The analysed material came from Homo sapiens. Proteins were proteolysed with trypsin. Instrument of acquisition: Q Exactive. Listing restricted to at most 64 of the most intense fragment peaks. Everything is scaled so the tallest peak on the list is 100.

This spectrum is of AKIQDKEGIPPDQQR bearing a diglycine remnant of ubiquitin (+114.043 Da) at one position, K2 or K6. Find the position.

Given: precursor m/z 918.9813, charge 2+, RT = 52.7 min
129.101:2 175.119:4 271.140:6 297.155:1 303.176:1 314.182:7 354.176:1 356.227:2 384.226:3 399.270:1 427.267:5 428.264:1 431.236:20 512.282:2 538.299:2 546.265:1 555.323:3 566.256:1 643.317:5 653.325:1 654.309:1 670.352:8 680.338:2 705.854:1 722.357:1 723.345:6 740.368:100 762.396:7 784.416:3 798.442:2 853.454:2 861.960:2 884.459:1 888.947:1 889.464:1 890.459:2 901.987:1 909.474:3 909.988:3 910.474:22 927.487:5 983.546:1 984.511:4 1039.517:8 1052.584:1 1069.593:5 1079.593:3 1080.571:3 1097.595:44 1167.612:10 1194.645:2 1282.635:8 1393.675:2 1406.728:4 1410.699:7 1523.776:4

The evidence from b5 at 670.352, y10 at 1167.612 and y11 at 1282.635 fits K2 and not K6. The site turns out to be K2: AK[+114.0429]IQDKEGIPPDQQR.

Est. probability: 0.99
Labelled peaks: 175.119 -> y1, 297.155 -> b2-NH3, 303.176 -> y2, 314.182 -> b2, 356.227 -> internal-K[+114.0429]I, 399.270 -> a3, 427.267 -> b3, 431.236 -> y3, 538.299 -> b4-NH3, 546.265 -> y4, 555.323 -> b4, 566.256 -> internal-PPDQQ, 643.317 -> y5, 653.325 -> b5-NH3, 670.352 -> b5, 705.854 -> y12²⁺, 722.357 -> y6-H2O, 723.345 -> y6-NH3, 740.368 -> y6, 762.396 -> y13²⁺, 798.442 -> b6, 853.454 -> y7, 909.474 -> b7-H2O, 910.474 -> y8, 927.487 -> b7, 984.511 -> b8, 1039.517 -> y9, 1069.593 -> a9, 1079.593 -> b9-H2O, 1080.571 -> b9-NH3, 1097.595 -> b9, 1167.612 -> y10, 1194.645 -> b10, 1282.635 -> y11, 1393.675 -> y12-NH3, 1406.728 -> b12, 1410.699 -> y12, 1523.776 -> y13